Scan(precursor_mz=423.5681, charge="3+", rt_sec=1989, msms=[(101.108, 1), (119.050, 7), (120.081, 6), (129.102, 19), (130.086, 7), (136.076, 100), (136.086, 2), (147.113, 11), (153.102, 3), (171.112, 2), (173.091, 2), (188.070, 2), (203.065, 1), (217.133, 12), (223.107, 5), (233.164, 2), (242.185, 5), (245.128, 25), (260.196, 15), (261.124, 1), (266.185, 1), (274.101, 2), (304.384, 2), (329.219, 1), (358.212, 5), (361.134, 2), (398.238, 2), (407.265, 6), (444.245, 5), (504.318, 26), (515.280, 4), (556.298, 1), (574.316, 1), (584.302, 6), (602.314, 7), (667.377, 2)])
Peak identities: {"y1+": 147.113, "y2+": 260.196, "y3+": 407.265, "y4+": 504.318, "y5+": 667.377, "b2+": 242.185, "b3+": 329.219, "b4+": 444.245, "b5+": 515.280, "b6+": 602.314, "y1-H2O+": 129.102, "y1-NH3+": 130.086, "b6-H2O+": 584.302, "a1+": 101.108, "a6+": 574.316, "int(SD)": 203.065, "int(PF-CO)": 217.133, "int(PF)": 245.128, "int(YP)": 261.124, "int(SDA)": 274.101, "int(PFL)": 358.212, "int(SDAS)": 361.134, "imm F": 120.081, "imm Y": 136.076}
Proposed peptides:
1) KLSDASYPFLK (prob. 99%)
Modifications: none
Chemical formula: C60H93N13O17
Monoisotopic mass: 1267.6812 Da
Matched intensity: 90%
Backbone bonds with an ion: 9 of 10
Source protein: Peridinin-chlorophyll a-binding protein (PCP, A0A2U8YM09)

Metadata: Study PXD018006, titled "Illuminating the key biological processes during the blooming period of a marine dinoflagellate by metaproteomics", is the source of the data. Sample organism: Prorocentrum donghaiense. Sample details: material: cells (field phytoplankton); setting: coastal sea, dinoflagellate bloom area; extract: tryptic peptides, high-pH reversed-phase fraction. The peptides result from digestion with trypsin. Spectra from Q Exactive HF, fragmentation method HCD.